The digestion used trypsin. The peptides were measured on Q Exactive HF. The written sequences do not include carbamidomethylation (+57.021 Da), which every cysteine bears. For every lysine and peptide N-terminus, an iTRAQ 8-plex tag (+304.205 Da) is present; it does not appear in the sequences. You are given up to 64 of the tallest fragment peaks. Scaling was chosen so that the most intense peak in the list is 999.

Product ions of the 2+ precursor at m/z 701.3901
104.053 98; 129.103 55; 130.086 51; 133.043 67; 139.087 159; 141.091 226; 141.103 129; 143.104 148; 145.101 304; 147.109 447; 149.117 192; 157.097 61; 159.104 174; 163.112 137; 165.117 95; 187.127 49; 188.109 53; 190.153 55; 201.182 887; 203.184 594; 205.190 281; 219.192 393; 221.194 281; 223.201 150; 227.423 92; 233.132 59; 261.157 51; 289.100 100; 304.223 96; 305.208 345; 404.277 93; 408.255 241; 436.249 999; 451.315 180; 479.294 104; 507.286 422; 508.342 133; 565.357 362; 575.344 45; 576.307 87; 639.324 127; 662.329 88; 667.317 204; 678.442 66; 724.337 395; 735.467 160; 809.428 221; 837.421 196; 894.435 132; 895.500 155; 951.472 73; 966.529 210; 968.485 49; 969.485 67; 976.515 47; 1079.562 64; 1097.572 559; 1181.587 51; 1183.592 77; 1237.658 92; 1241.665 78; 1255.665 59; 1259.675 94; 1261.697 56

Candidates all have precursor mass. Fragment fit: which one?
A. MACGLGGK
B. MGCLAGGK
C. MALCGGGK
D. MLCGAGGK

A, sequence MACGLGGK. b and y ions matched: 14 for A, 8 for B, 10 for C and 8 for D.

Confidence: very high
Identified fragments: Imm-M 104.053, Imm-C(cam) 133.043, a1 408.255, b1 436.249, y1 451.315, a2 479.294, b2 507.286, y2 508.342, y3 565.357, a3 639.324, b3 667.317, y4 678.442, b4 724.337, y5 735.467, a5 809.428, b5 837.421, b6 894.435, y6 895.500, b7 951.472, y7 966.529